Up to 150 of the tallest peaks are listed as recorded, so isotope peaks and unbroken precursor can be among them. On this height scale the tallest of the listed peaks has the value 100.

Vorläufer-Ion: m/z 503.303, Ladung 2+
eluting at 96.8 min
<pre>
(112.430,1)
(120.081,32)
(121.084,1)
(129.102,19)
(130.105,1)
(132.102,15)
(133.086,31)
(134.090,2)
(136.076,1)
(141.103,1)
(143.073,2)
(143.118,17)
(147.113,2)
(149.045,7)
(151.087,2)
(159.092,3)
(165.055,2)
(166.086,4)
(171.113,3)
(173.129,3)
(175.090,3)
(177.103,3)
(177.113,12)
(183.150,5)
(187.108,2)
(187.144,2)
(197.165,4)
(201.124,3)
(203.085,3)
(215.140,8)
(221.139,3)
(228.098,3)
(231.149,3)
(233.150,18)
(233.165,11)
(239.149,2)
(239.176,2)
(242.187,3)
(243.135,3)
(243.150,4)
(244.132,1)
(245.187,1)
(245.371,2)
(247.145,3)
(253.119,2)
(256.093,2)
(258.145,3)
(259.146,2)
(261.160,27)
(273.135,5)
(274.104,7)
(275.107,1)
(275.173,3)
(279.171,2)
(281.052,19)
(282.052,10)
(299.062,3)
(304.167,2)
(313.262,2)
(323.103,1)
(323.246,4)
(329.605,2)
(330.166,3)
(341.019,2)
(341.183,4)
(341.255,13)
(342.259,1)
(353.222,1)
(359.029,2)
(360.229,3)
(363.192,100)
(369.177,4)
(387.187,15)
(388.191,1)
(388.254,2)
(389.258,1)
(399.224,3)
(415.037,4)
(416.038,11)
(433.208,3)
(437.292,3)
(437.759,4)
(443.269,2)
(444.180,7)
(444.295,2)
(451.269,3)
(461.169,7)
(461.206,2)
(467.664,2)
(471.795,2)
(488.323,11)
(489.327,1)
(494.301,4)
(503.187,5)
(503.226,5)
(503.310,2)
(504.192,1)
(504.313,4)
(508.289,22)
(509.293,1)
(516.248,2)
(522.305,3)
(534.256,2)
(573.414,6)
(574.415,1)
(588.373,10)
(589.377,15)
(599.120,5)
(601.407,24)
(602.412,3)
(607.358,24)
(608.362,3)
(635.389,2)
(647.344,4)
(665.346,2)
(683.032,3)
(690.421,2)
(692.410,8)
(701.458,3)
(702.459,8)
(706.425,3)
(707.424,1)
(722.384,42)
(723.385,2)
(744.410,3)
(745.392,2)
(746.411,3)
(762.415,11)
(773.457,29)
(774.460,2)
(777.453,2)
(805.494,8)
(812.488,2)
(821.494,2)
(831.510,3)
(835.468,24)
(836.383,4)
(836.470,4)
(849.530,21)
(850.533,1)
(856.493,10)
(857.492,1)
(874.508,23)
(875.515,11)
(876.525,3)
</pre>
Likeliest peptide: KLVFIGDTL [very high, 99%]
PTMs: none; Formula: C48H80N10O13; Calculated monoisotopic mass: 1004.5906 Da; Cleavages seen: 6 of 8; Order taken from the database: K1-L2, G6-D7
Peaks accounted for: imm(F) = 120.081, imm(F) iso1 = 121.084, y1 = 132.102, y2-H2O = 215.140, y2 = 233.150, b2 = 242.187, int GDT-H2O = 256.093, int GDT = 274.104, int GDT iso1 = 275.107, a3 = 313.262, b3-H2O = 323.246, y3-H2O = 330.166, b3 = 341.255, b3 iso1 = 342.259, int LVF = 360.229, y4-H2O = 387.187, y4-H2O iso1 = 388.191, int FIGD = 433.208, b8²⁺ = 437.759, b4 = 488.323, b4 iso1 = 489.327, precursor-H2O²⁺ = 494.301, a5 = 573.414, a5 iso1 = 574.415, b5 = 601.407, b5 iso1 = 602.412, y6-H2O = 647.344, y6 = 665.346, y7-H2O = 746.411, b7 = 773.457, b7 iso1 = 774.460, b8-H2O = 856.493, b8-H2O iso1 = 857.492, b8 = 874.508, b8 iso1 = 875.515, b8 iso2 = 876.525

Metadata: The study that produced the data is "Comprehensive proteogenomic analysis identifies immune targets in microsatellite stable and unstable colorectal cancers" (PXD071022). Source species: Homo sapiens. Sample details: material: primary tumor tissue (colon); clinical group: gastrointestinal stromal tumor; extract: HLA class I peptides (W6/32 immunoprecipitation). The peptides under study were measured in the absence of a protease digestion step. What were the spectra measured on? Orbitrap Ascend.